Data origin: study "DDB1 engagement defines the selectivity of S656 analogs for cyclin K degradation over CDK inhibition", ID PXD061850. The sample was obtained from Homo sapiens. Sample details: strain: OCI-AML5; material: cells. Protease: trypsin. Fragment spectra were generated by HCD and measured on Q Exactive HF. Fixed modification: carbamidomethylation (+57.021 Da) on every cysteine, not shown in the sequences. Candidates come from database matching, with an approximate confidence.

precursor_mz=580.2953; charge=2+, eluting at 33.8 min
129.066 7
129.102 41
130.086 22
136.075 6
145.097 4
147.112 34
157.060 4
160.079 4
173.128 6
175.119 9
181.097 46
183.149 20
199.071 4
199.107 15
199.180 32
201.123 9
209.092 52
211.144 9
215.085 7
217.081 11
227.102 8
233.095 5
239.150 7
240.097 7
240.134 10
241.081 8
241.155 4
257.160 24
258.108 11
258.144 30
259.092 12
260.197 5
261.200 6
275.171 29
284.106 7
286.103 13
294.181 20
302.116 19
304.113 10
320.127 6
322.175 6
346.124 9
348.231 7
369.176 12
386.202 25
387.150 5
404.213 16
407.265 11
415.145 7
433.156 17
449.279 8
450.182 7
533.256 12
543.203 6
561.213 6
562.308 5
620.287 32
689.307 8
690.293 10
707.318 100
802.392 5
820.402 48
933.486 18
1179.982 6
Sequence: EPIISSEEQK (prob. 0.99)
Chemical formula: C49H82N12O20; Calculated mass: 1158.5768 Da; Precursor mass error: -0.7 ppm; Backbone bonds with an ion: 8 of 9; Protein match: Cilia- and flagella-associated protein 298 (CFAP298, P57076); Taxon: Homo sapiens; Order taken from the database: E1-P2
Peaks accounted for:
| m/z | ion |
|---|---|
| 147.112 | y1 |
| 275.171 | y2 |
| 404.213 | y3 |
| 533.256 | y4 |
| 620.287 | y5 |
| 707.318 | y6 |
| 820.402 | y7 |
| 933.486 | y8 |
| 227.102 | b2 |
| 129.102 | y1-H2O |
| 130.086 | y1-NH3 |
| 257.160 | y2-H2O |
| 258.144 | y2-NH3 |
| 386.202 | y3-H2O |
| 689.307 | y6-H2O |
| 690.293 | y6-NH3 |
| 802.392 | y7-H2O |
| 209.092 | b2-H2O |
| 322.175 | b3-H2O |
| 199.107 | a2 |
| 173.128 | int(IS-CO) |
| 183.149 | int(PI-CO) |
| 199.071 | int(SE-H2O) |
| 201.123 | int(IS) |
| 211.144 | int(PI) |
| 217.081 | int(SE) |
| 240.097 | int(EQ-H2O) |
| 241.081 | int(EE-H2O) |
| 258.108 | int(EQ) |
| 259.092 | int(EE) |
| 286.103 | int(SSE-H2O) |
| 304.113 | int(SSE) |
| 346.124 | int(SEE) |
| 387.150 | int(EEQ) |
| 433.156 | int(SSEE) |